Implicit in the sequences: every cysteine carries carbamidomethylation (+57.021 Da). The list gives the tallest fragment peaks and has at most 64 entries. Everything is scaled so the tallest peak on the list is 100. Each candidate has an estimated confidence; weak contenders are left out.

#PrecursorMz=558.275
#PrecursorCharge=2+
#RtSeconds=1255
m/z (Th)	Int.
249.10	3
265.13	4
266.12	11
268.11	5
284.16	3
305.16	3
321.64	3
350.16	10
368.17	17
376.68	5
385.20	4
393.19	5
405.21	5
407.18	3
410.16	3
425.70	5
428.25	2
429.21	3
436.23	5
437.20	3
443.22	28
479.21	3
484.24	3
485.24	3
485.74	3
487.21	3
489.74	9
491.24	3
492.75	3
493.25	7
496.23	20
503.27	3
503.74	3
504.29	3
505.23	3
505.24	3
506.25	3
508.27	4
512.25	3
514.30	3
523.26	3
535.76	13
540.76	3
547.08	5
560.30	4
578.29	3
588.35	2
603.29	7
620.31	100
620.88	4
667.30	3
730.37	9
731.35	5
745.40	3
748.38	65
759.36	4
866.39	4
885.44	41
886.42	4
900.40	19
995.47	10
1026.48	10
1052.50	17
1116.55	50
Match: MVHQPSGGFR
Est. probability: 99%
Mods: none | Formula: C48H74N16O13S | Taxon: Caulobacter vibrioides
Annotated peaks:
internal-HQ	266.12
y2-NH3	305.16
b3-H2O	350.16
b3	368.17
y4	436.23
y8^2+	443.22
b4-NH3	479.21
y9-NH3^2+	484.24
y9^2+	492.75
b4	496.23
y5	523.26
y6-NH3	603.29
y6	620.31
y7-H2O	730.37
y7-NH3	731.35
y7	748.38
y8	885.44

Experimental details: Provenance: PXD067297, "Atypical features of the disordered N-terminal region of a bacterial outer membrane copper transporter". Organism(s): Caulobacter vibrioides NA1000. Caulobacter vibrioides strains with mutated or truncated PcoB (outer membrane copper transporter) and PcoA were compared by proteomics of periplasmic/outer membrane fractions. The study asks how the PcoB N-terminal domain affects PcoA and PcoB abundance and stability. Cleavage enzyme: trypsin. What were the spectra measured on? timsTOF Pro.